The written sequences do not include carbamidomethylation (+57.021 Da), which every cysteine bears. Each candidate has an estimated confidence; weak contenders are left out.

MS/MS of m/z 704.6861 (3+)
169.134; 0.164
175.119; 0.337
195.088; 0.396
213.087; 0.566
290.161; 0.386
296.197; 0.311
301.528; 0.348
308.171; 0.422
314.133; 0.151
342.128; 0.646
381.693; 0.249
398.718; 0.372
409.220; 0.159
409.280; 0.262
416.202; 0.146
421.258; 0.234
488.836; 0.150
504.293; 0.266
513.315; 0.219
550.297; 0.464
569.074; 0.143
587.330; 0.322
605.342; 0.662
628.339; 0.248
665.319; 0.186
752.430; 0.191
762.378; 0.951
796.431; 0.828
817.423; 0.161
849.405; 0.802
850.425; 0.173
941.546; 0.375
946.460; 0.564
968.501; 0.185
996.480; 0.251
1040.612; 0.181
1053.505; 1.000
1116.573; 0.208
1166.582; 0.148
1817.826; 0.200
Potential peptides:
- HGLPVTPDEIGFSPDEFVR, 99%
PTMs: none; Elemental formula: C96H142N24O30; Precursor mass error: +1.9 ppm; Order not fixed by the main ion series: H1-G2, P4-V5, P7-D8, F17-V18
Assigned peaks: 175.119 = y1; 195.088 = b2; 213.087 = int PD; 290.161 = b3-H2O; 308.171 = b3; 314.133 = int TPD; 342.128 = int PDE; 381.693 = y6++; 409.220 = b8++; 416.202 = y7-H2O++; 421.258 = y3; 504.293 = b5; 550.297 = y4; 587.330 = b6-H2O; 605.342 = b6; 665.319 = y5; 762.378 = y6; 817.423 = b8; 849.405 = y7; 946.460 = b9; 996.480 = y8; 1053.505 = y9; 1116.573 = b11; 1166.582 = y10

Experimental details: The sample was sourced from Streptomyces peucetius subsp. caesius. Peptides were generated by digestion with trypsin. Which instrument and fragmentation? Q Exactive HF and HCD.